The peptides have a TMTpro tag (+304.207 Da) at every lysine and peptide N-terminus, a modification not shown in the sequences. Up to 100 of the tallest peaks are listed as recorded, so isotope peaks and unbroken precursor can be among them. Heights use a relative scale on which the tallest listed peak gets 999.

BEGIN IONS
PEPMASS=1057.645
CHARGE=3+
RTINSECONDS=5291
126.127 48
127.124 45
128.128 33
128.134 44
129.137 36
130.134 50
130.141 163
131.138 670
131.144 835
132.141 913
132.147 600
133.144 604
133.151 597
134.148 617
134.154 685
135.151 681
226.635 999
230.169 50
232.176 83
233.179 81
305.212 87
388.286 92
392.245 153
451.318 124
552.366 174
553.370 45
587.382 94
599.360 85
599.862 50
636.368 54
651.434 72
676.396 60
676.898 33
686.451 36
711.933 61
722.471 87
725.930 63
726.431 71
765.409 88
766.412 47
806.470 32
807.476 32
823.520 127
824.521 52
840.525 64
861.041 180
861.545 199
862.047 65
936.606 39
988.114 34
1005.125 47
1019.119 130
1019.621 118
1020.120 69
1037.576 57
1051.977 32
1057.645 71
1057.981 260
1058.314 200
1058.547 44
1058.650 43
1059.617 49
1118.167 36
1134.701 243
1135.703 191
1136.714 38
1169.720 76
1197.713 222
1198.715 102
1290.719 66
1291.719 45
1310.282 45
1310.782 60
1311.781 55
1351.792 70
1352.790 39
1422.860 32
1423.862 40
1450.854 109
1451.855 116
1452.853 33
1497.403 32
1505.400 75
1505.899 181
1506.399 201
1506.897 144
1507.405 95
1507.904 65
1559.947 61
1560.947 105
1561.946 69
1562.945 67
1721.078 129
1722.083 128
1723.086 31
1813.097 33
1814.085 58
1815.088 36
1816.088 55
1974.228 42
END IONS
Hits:
1. SPFEKPGVPGKPTITAVTK, secure, 99%
PTMs: only the fixed ones | Elemental formula: C122[13C]28H248N26[15N]8O38 | Monoisotopic mass: 3169.9221 Da | Bonds covered: 13 of 18 | From protein: Titin (Ttn, A2ASS6) | Location: 32609-32627 | Precursor neutral mass: 3169.913 Da | Order not fixed by the main ion series: P2-F3, P6-G7, P9-K11, P12-T13
Peak labels: 126.127 (reporter ion) | 127.124 (reporter ion) | 128.128 (reporter ion) | 128.134 (reporter ion) | 129.137 (reporter ion) | 130.134 (reporter ion) | 130.141 (reporter ion) | 131.138 (reporter ion) | 131.144 (reporter ion) | 132.141 (reporter ion) | 132.147 (reporter ion) | 133.144 (reporter ion) | 133.151 (reporter ion) | 134.148 (reporter ion) | 134.154 (reporter ion) | 135.151 (reporter ion) | 305.212 (whole tag) | 392.245 (b1) | 451.318 (y1) | 552.366 (y2) | 553.370 (y2 13C) | 587.382 (int KPG) | 599.360 (b5^2) | 599.862 (b5^2 13C) | 636.368 (b3) | 651.434 (y3) | 676.396 (b7^2) | 676.898 (b7^2 13C) | 686.451 (int KPGV) | 722.471 (y4) | 725.930 (b8^2) | 726.431 (b8^2 13C) | 765.409 (b4) | 766.412 (b4 13C) | 806.470 (int PFEK) | 807.476 (int PFEK 13C) | 823.520 (y5) | 824.521 (y5 13C) | 840.525 (int PGVPGK) | 861.041 (y11^2) | 861.545 (y11^2 13C) | 862.047 (y11^2 13C2) | 936.606 (y6) | 1019.119 (b11^2) | 1019.621 (b11^2 13C) | 1020.120 (b11^2 13C2) | 1051.977 (precursor-NH3^3) | 1057.645 (precursor^3) | 1057.981 (precursor^3 13C) | 1058.314 (precursor^3 13C2) | 1058.650 (precursor^3 13C3) | 1118.167 (b13^2) | 1134.701 (y8) | 1135.703 (y8 13C) | 1136.714 (y8 13C2) | 1169.720 (a5) | 1197.713 (b5) | 1198.715 (b5 13C) | 1310.282 (b17^2) | 1310.782 (b17^2 13C) | 1351.792 (b7) | 1352.790 (b7 13C) | 1422.860 (a8) | 1423.862 (a8 13C) | 1450.854 (b8) | 1451.855 (b8 13C) | 1452.853 (b8 13C2) | 1721.078 (y11) | 1722.083 (y11 13C) | 1723.086 (y11 13C2) | 1974.228 (y14)

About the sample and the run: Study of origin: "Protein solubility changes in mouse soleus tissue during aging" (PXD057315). Sample source (organism): Mus musculus. Proteolysis was carried out with trypsin. The mass spectrometer used was Orbitrap Exploris 480, with HCD as the fragmentation method.